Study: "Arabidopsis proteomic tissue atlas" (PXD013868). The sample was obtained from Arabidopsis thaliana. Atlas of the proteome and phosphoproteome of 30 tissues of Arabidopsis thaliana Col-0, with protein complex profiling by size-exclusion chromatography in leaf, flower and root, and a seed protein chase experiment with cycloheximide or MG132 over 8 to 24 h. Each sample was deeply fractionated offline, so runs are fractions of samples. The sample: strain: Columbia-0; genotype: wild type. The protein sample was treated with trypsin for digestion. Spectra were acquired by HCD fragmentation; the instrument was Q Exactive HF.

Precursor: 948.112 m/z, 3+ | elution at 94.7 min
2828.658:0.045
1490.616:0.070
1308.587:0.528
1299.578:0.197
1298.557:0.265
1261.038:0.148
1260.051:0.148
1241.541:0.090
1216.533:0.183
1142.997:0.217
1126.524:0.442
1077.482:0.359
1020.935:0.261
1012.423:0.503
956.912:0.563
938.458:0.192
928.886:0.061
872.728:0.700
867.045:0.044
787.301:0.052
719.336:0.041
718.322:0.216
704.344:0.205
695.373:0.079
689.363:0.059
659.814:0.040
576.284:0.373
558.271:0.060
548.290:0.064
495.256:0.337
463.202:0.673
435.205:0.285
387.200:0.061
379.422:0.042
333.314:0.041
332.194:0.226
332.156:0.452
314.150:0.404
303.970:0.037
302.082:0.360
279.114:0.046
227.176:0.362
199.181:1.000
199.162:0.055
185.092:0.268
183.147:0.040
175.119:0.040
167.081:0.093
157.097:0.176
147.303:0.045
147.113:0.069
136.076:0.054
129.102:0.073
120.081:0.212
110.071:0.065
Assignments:
H immonium 110.07
F immonium 120.08
y1-H2O 129.10
Y immonium 136.08
y1 147.11
int PS-CO 157.10
int PS-H2O 167.08
int PS 185.09
a2 199.18
b2 227.18
int FM 279.11
int PSFM 463.20
int PSFML 576.28
b6 689.36
int PSFMLQ 704.34
y14++ 718.32
y19++ 956.91
y20-NH3++ 1012.42
y20++ 1020.94
y21++ 1077.48
y22++ 1143.00
y23++ 1216.53
y12 1241.54
y24++ 1260.05
y13 1298.56
y25-H2O++ 1299.58
y25++ 1308.59
First choice: IIPSFMLQGGDFTHGNGMGGESIYGEK [good, 90%]
Modified residues: none | Molecular formula: C125H188N32O40S2 | Calculated mass: 2841.3102 Da | Cleavages seen: 11 of 26 | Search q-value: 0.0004 | Source protein: Peptidyl-prolyl cis-trans isomerase CYP20-1 (CYP20-1, Q9SP02) | Organism: Arabidopsis thaliana